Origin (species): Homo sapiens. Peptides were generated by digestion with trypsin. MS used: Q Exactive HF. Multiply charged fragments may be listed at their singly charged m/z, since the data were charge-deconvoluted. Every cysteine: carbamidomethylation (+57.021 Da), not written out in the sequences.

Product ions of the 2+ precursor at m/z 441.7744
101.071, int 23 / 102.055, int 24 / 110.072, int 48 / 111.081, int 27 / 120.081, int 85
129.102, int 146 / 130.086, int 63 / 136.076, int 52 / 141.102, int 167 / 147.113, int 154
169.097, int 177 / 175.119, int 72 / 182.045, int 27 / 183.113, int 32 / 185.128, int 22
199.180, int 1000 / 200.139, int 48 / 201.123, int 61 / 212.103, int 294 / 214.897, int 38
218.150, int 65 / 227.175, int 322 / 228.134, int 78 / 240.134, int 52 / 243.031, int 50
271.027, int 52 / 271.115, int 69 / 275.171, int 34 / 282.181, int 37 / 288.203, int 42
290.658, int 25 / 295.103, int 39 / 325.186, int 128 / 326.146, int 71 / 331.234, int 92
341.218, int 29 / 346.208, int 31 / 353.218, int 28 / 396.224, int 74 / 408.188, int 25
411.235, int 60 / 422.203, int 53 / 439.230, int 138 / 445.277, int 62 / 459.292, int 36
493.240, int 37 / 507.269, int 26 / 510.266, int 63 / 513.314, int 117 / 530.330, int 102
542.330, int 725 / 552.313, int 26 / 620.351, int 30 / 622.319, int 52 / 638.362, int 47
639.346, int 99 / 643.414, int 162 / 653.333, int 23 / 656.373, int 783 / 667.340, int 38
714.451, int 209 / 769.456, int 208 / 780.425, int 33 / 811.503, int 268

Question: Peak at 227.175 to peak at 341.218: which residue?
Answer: The interval measures 114.043 and matches asparagine (N), residue mass 114.043.

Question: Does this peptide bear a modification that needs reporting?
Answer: Modifications to report: none.

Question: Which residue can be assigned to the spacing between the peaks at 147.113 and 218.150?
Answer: The observed gap, 71.037, agrees with the residue mass of alanine (A), 71.037.

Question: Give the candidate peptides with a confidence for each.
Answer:
1) LLNPNIAK, 99%

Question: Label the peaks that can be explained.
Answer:
- 147.113: y1
- 218.150: y2
- 331.234: y3
- 445.277: y4
- 542.330: y5
- 656.373: y6
- 769.456: y7
- 227.175: b2
- 341.218: b3
- 552.313: b5
- 129.102: y1-H2O
- 130.086: y1-NH3
- 200.139: y2-H2O
- 201.123: y2-NH3
- 639.346: y6-NH3
- 199.180: a2
- 185.128: IA internal
- 212.103: NP internal
- 228.134: LN internal
- 325.186: LNP internal
- 326.146: NPN internal
- 396.224: PNIA internal
- 439.230: LNPN internal

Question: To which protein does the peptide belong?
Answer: Uridine phosphorylase 1 (UPP1, Q16831), residues 21 to 28.

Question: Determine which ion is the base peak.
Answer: The peak at m/z 199.180 comes from a2, that is, the first 2 residues (LL), charge 1+, minus CO.

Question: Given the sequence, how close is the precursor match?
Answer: Calc. m/z 441.7740, error +0.9 ppm.